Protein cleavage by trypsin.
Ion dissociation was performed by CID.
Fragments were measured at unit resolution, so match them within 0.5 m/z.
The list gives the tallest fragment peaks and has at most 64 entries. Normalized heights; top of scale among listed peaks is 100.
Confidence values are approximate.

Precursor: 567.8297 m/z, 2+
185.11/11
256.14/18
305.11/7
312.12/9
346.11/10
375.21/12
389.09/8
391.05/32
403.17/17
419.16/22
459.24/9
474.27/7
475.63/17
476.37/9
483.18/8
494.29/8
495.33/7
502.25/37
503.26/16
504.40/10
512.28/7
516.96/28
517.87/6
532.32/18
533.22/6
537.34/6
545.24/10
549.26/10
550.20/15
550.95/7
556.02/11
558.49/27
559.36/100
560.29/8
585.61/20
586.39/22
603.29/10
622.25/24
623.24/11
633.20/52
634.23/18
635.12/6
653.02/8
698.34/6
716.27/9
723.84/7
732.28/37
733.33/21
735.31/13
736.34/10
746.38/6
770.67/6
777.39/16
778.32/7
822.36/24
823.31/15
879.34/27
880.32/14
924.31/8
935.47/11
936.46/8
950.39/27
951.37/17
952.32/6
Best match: ALAFVTLNSAK
Posterior probability: 99%
Modified residues: none; Precursor mass error: +0.3 ppm; Cleavages seen: 7 of 10; Neutral mass: 1133.645 Da; Order not shown by the fragments: A1-L2, S9-K11
Annotated peaks: {"b2+": 185.11, "b3+": 256.14, "y3+": 305.11, "a4+": 375.21, "b4+": 403.17, "y4+": 419.16, "a5+": 474.27, "b5+": 502.25, "b5+ isotope": 503.26, "y5+": 532.32, "y5+ isotope": 533.22, "b6+": 603.29, "y6+": 633.20, "y6+ isotope": 634.23, "b7-H2O+": 698.34, "b7+": 716.27, "y7+": 732.28, "y7+ isotope": 733.33, "y8+": 879.34, "y8+ isotope": 880.32, "y9+": 950.39, "y9+ isotope": 951.37}